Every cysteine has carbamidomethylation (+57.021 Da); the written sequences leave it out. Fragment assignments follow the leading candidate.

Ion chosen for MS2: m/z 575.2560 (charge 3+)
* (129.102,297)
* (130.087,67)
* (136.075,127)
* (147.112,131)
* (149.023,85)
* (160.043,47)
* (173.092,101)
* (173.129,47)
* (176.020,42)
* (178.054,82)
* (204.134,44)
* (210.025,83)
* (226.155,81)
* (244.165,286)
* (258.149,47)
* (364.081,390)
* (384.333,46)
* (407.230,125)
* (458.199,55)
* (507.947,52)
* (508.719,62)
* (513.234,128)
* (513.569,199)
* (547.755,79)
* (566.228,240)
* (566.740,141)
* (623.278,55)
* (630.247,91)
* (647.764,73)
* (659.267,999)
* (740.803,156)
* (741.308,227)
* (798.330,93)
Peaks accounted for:
y1 +K 147.11
y2 +P 244.17
y3 +Y 407.23
y9++ 547.76
y13+++ 513.23
b4 458.20
b6 +GD 630.25
b12++ 659.27
b13++ +Y 740.80
y1-H2O 129.10
y1-NH3 130.09
y2-H2O 226.16
imm(Y) 136.08
y13+++ isotope 513.57
b13++ isotope 741.31
Proposed peptide: ADDRGDGERTEDYPK
Chance of being right: 90%
PTMs: none; Formula: C69H106N22O30; Precursor error: +1.0 ppm; Stretches of unproven order: A1-D2, D3-R4, G5-D6, G7-D12

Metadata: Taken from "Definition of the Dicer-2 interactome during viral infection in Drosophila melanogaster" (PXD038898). Biological source: Drosophila melanogaster. The sample: material: whole adult flies; extract: anti-GFP immunoprecipitate. Digestion of the proteins employed trypsin. Analysis was carried out on Q Exactive.